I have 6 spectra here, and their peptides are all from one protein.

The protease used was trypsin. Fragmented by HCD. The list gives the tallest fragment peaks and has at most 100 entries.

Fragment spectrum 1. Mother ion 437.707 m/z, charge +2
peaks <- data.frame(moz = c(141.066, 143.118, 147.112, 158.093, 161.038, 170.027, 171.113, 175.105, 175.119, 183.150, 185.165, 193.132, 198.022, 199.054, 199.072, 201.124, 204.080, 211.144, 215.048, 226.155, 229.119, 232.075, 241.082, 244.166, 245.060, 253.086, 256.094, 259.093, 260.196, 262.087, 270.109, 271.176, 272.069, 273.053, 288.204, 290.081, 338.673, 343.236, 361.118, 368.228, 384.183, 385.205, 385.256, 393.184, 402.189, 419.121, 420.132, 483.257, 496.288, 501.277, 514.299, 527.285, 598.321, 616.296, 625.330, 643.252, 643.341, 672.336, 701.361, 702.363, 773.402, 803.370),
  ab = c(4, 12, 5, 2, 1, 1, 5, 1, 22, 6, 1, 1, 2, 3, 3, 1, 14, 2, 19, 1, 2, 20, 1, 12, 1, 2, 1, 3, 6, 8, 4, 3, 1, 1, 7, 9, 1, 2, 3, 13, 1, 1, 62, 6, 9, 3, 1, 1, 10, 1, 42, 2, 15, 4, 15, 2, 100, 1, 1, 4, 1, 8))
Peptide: AC[Carbamidomethyl]EEPIR
Certainty: secure
Fragment ions: y1 at 175.119, y2 at 288.204, y3 at 385.256, y4 at 514.299, y5 at 643.341, y6 at 803.370, y6(2+) at 402.189, b2 at 232.075, b3 at 361.118, y1-17 at 158.093, y2-17 at 271.176, y3-17 at 368.228, y4-18 at 496.288, y5-18 at 625.330, y6-18(2+) at 393.184, a2 at 204.080, internal-PI-28 at 183.150, internal-PI at 211.144, internal-EE-18 at 241.082, internal-EE at 259.093, internal-C[Carbamidomethyl]E-28 at 262.087, internal-C[Carbamidomethyl]E-18 at 272.069, internal-C[Carbamidomethyl]E at 290.081, internal-C[Carbamidomethyl]EE at 419.121

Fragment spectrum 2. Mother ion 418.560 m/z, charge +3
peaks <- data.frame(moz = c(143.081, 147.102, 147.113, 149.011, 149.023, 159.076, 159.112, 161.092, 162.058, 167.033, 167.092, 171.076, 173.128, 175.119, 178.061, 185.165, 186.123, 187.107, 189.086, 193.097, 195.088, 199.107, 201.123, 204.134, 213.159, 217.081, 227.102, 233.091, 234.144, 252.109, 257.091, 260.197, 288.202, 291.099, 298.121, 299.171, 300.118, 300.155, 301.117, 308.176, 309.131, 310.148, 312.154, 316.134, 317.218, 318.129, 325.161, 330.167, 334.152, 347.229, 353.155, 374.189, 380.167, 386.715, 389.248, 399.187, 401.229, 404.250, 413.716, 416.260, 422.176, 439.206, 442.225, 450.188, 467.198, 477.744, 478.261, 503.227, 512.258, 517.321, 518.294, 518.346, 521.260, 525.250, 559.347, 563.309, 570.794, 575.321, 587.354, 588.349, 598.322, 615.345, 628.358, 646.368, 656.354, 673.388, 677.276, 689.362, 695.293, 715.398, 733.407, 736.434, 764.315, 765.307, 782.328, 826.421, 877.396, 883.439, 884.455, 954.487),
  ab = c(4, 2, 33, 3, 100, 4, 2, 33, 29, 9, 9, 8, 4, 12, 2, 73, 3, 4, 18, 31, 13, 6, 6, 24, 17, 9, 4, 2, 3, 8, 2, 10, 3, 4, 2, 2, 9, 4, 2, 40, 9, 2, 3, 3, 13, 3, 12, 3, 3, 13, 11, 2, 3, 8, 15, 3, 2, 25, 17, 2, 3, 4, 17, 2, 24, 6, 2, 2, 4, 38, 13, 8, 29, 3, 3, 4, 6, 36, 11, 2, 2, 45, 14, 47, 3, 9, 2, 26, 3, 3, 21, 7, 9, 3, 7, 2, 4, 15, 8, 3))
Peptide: LVSAGHNPMSIK
Certainty: secure
Fragment ions: y1 at 147.113, y2 at 260.197, y3 at 347.229, y5 at 575.321, y6 at 689.362, y7 at 826.421, y7(2+) at 413.716, y8 at 883.439, y8(2+) at 442.225, y9 at 954.487, y9(2+) at 477.744, y10(2+) at 521.260, y11(2+) at 570.794, b2 at 213.159, y10-18(2+) at 512.258, a2 at 185.165, internal-PMS-18 at 298.121, internal-GHN at 309.131, internal-PMS at 316.134, internal-SAGH at 353.155, internal-AGHN at 380.167

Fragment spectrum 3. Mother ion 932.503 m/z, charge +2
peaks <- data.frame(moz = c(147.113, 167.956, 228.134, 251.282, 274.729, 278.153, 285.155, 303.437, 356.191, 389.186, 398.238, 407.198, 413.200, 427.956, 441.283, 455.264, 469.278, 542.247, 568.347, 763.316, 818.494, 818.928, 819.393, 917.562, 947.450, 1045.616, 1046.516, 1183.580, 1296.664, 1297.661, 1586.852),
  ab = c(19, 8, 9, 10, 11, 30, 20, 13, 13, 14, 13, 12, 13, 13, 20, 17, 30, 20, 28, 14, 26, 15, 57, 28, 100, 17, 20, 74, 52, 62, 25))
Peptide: LAGGVAVIHVGAPSEVEMK
Certainty: secure
Fragment ions: y1 at 147.113, y2 at 278.153, y3 at 407.198, y7 at 819.393, y9 at 947.450, y10 at 1046.516, y11 at 1183.580, y12 at 1296.664, b5 at 398.238, b6 at 469.278, b7 at 568.347, b9 at 818.494, b10 at 917.562, b12 at 1045.616, b17 at 1586.852, y3-18 at 389.186, a6 at 441.283, internal-GVA at 228.134, internal-AGGV at 285.155, internal-PSEVE at 542.247, y12 iso1 at 1297.661

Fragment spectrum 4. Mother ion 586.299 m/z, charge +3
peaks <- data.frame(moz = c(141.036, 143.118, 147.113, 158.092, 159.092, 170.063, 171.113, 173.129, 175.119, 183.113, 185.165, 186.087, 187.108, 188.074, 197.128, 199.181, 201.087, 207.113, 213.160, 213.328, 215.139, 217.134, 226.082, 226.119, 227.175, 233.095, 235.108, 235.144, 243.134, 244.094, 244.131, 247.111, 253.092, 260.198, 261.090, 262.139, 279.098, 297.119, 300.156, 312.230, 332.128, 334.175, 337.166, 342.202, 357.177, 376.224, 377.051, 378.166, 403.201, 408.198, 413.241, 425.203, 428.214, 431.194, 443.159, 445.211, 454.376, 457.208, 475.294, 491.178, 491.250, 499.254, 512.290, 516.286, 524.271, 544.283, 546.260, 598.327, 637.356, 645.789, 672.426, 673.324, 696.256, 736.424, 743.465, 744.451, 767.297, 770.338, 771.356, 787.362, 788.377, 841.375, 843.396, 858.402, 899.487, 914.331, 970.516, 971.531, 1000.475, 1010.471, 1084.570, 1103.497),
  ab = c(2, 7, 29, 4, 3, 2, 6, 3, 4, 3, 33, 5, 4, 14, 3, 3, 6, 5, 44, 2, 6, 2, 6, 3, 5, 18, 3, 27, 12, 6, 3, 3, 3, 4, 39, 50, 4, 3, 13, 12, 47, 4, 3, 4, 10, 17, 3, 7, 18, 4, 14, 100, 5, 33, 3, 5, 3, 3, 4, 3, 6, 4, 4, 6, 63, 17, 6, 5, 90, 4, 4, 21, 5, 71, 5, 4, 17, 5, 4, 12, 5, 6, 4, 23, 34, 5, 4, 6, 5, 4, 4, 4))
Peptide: MEAVLENAYVLVYDK
Certainty: secure
Fragment ions: y1 at 147.113, y2 at 262.139, y3 at 425.203, y4 at 524.271, y5 at 637.356, y6 at 736.424, y7 at 899.487, y8 at 970.516, y9 at 1084.570, b2 at 261.090, b3 at 332.128, b4 at 431.194, b5 at 544.283, b6 at 673.324, b7 at 787.362, b8 at 858.402, y2-18 at 244.131, b7-17 at 770.338, b8-17 at 841.375, a2 at 233.095, a4 at 403.201, a5 at 516.286, internal-AV-28 at 143.118, internal-NA-28 at 158.092, internal-AV at 171.113, internal-VL-28 at 185.165, internal-NA at 186.087, internal-EA at 201.087, internal-AY-28 at 207.113, internal-VL at 213.160, internal-LE-28 at 215.139, internal-EN-18 at 226.082, internal-AY at 235.108, internal-LE at 243.134, internal-EN at 244.094, internal-YD at 279.098, internal-EAV at 300.156, internal-VLV at 312.230, internal-AYV at 334.175, internal-VLE at 342.202, internal-LEN at 357.177, internal-YVL at 376.224, internal-VYD at 378.166, internal-EAVL at 413.241, internal-LENA at 428.214, internal-YVLV at 475.294, internal-LVYD at 491.250

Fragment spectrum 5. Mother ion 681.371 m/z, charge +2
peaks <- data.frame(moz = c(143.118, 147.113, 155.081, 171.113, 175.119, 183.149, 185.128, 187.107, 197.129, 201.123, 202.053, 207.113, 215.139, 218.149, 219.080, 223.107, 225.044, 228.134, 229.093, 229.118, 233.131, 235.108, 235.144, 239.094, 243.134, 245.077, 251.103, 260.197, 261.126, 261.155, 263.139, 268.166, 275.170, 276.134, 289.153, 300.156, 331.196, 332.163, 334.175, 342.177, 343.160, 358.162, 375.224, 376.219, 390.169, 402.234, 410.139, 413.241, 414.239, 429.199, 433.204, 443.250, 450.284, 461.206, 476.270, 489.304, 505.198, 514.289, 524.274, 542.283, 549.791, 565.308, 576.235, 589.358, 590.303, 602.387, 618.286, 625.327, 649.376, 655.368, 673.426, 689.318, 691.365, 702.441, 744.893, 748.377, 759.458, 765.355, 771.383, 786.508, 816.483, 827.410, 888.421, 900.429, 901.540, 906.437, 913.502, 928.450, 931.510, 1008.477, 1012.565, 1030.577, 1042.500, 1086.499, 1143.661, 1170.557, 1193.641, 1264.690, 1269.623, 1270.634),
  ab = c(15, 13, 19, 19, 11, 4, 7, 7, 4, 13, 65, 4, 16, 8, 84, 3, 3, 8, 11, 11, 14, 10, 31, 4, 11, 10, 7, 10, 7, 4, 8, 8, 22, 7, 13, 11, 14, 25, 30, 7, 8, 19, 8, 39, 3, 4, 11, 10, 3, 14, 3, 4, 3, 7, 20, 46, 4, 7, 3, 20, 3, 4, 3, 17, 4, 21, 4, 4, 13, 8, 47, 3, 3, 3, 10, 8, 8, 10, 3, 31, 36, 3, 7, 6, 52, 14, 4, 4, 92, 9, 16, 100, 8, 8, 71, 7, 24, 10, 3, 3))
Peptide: AM[Oxidation]LEDIAILTGAK
Certainty: secure
Fragment ions: y1 at 147.113, y2 at 218.149, y3 at 275.170, y4 at 376.219, y5 at 489.304, y6 at 602.387, y7 at 673.426, y8 at 786.508, y9 at 901.540, y10 at 1030.577, y11 at 1143.661, b2 at 219.080, b3 at 332.163, b4 at 461.206, b5 at 576.235, b6 at 689.318, y2-17 at 201.123, y10-18 at 1012.565, b2-64 at 155.081, b3-64 at 268.166, internal-DIA at 300.156, internal-LED at 358.162, internal-M[Oxidation]LE at 390.169, internal-DIAI at 413.241, internal-EDIA at 429.199, internal-M[Oxidation]LED at 505.198

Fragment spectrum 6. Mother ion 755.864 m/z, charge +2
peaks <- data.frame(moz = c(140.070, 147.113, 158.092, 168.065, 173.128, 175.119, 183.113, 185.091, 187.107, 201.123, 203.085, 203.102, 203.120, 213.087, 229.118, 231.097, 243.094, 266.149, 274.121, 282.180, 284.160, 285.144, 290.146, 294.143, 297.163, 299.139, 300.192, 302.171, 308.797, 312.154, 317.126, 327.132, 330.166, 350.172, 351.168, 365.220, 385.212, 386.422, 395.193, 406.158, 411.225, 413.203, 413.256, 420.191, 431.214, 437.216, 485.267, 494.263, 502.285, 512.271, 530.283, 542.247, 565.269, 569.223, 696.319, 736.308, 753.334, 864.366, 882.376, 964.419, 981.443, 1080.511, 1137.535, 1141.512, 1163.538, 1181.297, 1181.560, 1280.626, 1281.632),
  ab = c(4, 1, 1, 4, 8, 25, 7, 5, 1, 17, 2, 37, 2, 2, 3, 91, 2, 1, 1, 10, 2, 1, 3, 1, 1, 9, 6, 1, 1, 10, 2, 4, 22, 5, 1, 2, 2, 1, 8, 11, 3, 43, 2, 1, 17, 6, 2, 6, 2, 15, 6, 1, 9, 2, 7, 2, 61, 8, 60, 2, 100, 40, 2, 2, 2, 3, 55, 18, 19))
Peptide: TEVTVVEGMQFDR
Certainty: secure
Fragment ions: y1 at 175.119, y2 at 290.146, y3 at 437.216, y4 at 565.269, y5 at 696.319, y6 at 753.334, y7 at 882.376, y8 at 981.443, y9 at 1080.511, y10 at 1181.560, y11 at 1280.626, b2 at 231.097, b3 at 330.166, b4 at 431.214, b5 at 530.283, y1-17 at 158.092, y3-17 at 420.191, y6-17 at 736.308, y7-18 at 864.366, y8-17 at 964.419, b2-18 at 213.087, b3-18 at 312.154, b4-18 at 413.203, b5-18 at 512.271, a2 at 203.102, a3 at 302.171, a5 at 502.285, internal-VT-28 at 173.128, internal-VT-18 at 183.113, internal-VT at 201.123, internal-EV at 229.118, internal-VTV-18 at 282.180, internal-VTV at 300.192, internal-GMQ at 317.126, y11 iso1 at 1281.632

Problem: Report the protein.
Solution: Chaperonin GroEL (groEL, Q6MRI1, Bdellovibrio bacteriovorus).

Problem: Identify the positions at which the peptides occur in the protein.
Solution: LVSAGHNPMSIK (105-116), TEVTVVEGMQFDR (184-196), MEAVLENAYVLVYDK (210-224), AMLEDIAILTGAK (286-298), LAGGVAVIHVGAPSEVEMK (371-389), ACEEPIR (444-450).

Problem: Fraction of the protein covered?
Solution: The peptides include 79 of the 546 residues of the protein (14%).